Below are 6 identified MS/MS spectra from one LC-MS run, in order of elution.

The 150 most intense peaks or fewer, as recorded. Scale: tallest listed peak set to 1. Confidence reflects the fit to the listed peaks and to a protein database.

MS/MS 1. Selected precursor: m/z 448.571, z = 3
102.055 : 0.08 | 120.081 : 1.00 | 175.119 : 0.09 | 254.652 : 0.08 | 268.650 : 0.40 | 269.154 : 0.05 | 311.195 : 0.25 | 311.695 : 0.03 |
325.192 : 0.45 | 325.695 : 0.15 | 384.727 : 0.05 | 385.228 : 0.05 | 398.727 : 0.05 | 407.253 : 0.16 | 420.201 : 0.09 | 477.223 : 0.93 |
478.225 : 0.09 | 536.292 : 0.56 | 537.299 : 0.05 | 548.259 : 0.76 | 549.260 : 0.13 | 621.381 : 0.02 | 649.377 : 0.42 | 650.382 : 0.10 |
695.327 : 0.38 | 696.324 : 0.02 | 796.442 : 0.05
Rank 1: LRHELFAGGMGR
Confidence: 0.99
PTMs: none
Protein: ADP-ribose pyrophosphatase (nudF, Q88DA8)
Precursor neutral mass: 1342.691 Da
Order taken from the database: L1-H3, G9-G11
Identified fragments:
mz,ion
102.055,Imm-E
120.081,Imm-F
175.119,y1+
268.650,b4++
269.154,b4++ iso1
325.192,b5++
325.695,b5++ iso1
398.727,b6++
407.253,b3+
420.201,y4+
477.223,y5+
478.225,y5+ iso1
536.292,b4+
537.299,b4+ iso1
548.259,y6+
549.260,y6+ iso1
621.381,a5+
649.377,b5+
650.382,b5+ iso1
695.327,y7+
696.324,y7+ iso1
796.442,b6+

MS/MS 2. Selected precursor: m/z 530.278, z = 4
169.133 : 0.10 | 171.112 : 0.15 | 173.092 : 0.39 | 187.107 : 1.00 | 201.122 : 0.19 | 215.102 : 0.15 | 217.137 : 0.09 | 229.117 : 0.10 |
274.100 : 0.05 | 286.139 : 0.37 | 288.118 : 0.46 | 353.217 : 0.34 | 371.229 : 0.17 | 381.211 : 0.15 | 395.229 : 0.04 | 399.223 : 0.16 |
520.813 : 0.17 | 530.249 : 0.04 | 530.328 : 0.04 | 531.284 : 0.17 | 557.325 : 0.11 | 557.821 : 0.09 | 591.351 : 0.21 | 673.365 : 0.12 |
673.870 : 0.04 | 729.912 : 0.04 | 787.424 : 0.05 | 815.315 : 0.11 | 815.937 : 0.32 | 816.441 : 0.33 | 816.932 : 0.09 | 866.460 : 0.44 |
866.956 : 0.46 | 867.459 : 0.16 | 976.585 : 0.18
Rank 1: TADVTGDLTMHGVTKPVTFK
Confidence: 0.99
PTMs: none
Protein: UPF0312 protein PP_4981 (PP_4981, Q88D47)
Precursor neutral mass: 2117.083 Da
Order taken from the database: T1-A2, T9-M10, G12-K15, P16-V17, T18-K20
Identified fragments:
mz,ion
173.092,b2+
187.107,DV-CO internal
201.122,VT internal
215.102,DV internal
229.117,DL internal
286.139,ADV internal
288.118,b3+
395.229,y3+
557.325,y10++
557.821,y10++ iso1
591.351,y5+
673.365,y12++
673.870,y12++ iso1
729.912,y13++
787.424,y14++
815.937,y15++
816.441,y15++ iso1
866.460,y16++
866.956,y16++ iso1
867.459,y16++ iso2
976.585,y9+

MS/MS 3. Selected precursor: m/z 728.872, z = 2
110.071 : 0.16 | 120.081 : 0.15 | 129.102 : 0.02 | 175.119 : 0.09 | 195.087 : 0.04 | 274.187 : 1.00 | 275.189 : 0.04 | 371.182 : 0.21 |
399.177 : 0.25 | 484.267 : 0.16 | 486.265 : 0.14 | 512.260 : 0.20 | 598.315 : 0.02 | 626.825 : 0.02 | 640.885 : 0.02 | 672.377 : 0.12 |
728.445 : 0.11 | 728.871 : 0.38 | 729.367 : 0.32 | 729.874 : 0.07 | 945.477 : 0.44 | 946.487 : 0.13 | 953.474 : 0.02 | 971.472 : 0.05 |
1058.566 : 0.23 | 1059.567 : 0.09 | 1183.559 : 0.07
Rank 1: GFGHIC[+57.0215]ISVPDVR
Confidence: 0.99
PTMs: carbamidomethylation on C6
Protein: Lactoylglutathione lyase (gloA, Q88GF8)
Precursor neutral mass: 1455.729 Da
Order taken from the database: G1-F2, C6-V9, P10-D11
Identified fragments:
mz,ion
110.071,Imm-H
120.081,Imm-F
175.119,y1+
195.087,GH internal
274.187,y2+
275.189,y2+ iso1
371.182,a4+
399.177,b4+
484.267,a5+
486.265,y4+
512.260,b5+
598.315,y10++
626.825,y11++
728.871,p++
729.367,p++ iso1
729.874,p++ iso2
945.477,y8+
946.487,y8+ iso1
953.474,b9-H2O+
971.472,b9+
1058.566,y9+
1059.567,y9+ iso1
1183.559,b11+

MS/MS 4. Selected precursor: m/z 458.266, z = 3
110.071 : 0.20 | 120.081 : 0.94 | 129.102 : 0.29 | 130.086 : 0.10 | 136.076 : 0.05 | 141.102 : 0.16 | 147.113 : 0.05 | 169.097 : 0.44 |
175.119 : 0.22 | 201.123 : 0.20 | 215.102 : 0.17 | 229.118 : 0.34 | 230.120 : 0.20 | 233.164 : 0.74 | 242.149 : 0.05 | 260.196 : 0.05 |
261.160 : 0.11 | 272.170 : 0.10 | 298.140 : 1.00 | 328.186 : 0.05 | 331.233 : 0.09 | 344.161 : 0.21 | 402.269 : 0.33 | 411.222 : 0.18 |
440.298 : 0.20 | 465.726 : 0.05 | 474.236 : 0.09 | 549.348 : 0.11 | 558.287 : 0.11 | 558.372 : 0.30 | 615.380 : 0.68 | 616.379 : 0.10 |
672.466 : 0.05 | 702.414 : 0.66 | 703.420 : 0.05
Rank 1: LFPAEISGGVAAIK
Confidence: 0.99
PTMs: none
Precursor neutral mass: 1371.776 Da
Order taken from the database: L1-F2, P3-E5, G8-V10
Identified fragments:
mz,ion
120.081,Imm-F
129.102,y1-H2O+
130.086,y1-NH3+
141.102,PA-CO internal
147.113,y1+
169.097,PA internal
201.123,IS internal
233.164,a2+
242.149,VAA internal
260.196,y2+
261.160,b2+
298.140,PAE internal
331.233,y3+
402.269,y4+
411.222,PAEI internal
558.287,b5+
615.380,y7+
616.379,y7+ iso1
702.414,y8+
703.420,y8+ iso1

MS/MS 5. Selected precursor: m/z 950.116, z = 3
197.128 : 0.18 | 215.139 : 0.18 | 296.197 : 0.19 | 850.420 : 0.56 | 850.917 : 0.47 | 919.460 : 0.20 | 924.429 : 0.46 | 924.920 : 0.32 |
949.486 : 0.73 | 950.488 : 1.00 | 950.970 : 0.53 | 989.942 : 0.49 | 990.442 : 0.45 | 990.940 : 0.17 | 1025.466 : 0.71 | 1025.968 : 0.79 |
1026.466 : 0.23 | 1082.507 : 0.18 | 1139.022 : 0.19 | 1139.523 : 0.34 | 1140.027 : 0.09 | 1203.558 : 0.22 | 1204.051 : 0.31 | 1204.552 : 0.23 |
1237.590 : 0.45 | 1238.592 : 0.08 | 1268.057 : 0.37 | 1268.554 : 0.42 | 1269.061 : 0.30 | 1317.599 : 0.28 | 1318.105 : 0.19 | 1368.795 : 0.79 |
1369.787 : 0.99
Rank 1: LTVEENLAMGGFFTDKGDYQEQLDK
Confidence: 0.90
PTMs: none
Protein: High-affinity branched-chain amino acid transport ATP-binding protein (livF-I, Q88NR8)
Precursor neutral mass: 2847.326 Da
Order taken from the database: L1-T2, N6-L7, G10-K25
Identified fragments:
mz,ion
197.128,b2-H2O+
215.139,b2+
296.197,b3-H2O+
924.429,y16++
989.942,y17++
990.442,y17++ iso1
990.940,y17++ iso2
1025.466,y18++
1025.968,y18++ iso1
1026.466,y18++ iso2
1139.022,y20++
1139.523,y20++ iso1
1140.027,y20++ iso2
1203.558,y21++
1204.051,y21++ iso1
1204.552,y21++ iso2
1268.057,y22++
1268.554,y22++ iso1
1269.061,y22++ iso2
1317.599,y23++
1318.105,y23++ iso1

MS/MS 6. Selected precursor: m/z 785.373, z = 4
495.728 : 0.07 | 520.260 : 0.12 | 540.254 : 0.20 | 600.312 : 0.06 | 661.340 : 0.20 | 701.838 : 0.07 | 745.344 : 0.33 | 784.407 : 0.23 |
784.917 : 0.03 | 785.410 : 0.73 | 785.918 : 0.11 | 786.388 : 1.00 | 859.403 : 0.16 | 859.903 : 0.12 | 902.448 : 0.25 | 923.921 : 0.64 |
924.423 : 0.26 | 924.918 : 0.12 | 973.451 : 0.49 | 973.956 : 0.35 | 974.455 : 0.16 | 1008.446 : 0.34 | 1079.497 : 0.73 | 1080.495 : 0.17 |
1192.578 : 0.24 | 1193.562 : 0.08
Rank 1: RYQVNMSEALVEDLSAYEHFNAFFTR isolated at M+1
Confidence: 0.90
PTMs: none
Precursor neutral mass: 3137.463 Da (M+1 peak)
Order taken from the database: R1-N5, M6-E8, D13-L14, A16-E18, F20-R26
Identified fragments:
mz,ion
495.728,b8-H2O++
520.260,y8++
540.254,b9++
661.340,b5+
701.838,y11++
745.344,y12++
859.403,y14++
859.903,y14++ iso1
902.448,y7+
923.921,y15++
924.423,y15++ iso1
924.918,y15++ iso2
973.451,y16++
973.956,y16++ iso1
974.455,y16++ iso2
1008.446,b8+
1079.497,b9+
1080.495,b9+ iso1
1192.578,b10+

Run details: The sample under study is from Pseudomonas putida KT2440. Sample details: strain: PaW85 (KT2440 isogenic); material: whole cells; genotype: wild type; medium: M9 glucose + casamino acids; time: mid-log phase. Proteins were cut into peptides with trypsin. MS used: LTQ Orbitrap XL.